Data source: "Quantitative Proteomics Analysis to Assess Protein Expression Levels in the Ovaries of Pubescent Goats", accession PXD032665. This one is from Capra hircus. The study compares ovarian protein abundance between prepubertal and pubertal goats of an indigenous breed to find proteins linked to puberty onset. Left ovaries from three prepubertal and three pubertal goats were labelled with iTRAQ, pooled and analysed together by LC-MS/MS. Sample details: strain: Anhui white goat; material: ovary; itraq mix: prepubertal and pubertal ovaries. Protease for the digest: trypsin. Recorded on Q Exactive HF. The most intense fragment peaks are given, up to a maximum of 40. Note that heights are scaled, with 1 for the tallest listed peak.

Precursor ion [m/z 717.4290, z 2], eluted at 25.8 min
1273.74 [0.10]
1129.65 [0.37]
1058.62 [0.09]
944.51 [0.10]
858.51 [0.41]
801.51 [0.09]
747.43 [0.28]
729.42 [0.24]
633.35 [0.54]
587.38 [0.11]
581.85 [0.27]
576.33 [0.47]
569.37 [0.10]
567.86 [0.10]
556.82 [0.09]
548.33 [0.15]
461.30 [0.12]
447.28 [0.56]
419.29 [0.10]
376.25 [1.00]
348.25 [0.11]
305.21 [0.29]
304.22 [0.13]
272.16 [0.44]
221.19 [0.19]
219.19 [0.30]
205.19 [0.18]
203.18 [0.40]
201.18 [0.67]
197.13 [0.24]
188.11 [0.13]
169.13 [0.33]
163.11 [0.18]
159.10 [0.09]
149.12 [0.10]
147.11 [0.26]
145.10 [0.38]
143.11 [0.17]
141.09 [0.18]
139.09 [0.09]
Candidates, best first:
- (itraq8)-AAEGPK(itraq8)PVG - 95%
PTMs: an iTRAQ 8-plex tag on the N-terminus and an iTRAQ 8-plex tag on K6
Matched intensity: 42%
Taxon: Capra hircus
Specificity: one end was not made by the enzyme
Marked peaks:
b1: 376.25
b2: 447.28
b4: 633.35
b3: 576.33
y3: 272.16
whole tag: 305.21
b6²⁺: 581.85
a3: 548.33
internal GPK(itraq8): 587.38
a1: 348.25
a2: 419.29
y5: 801.51
y8: 1058.62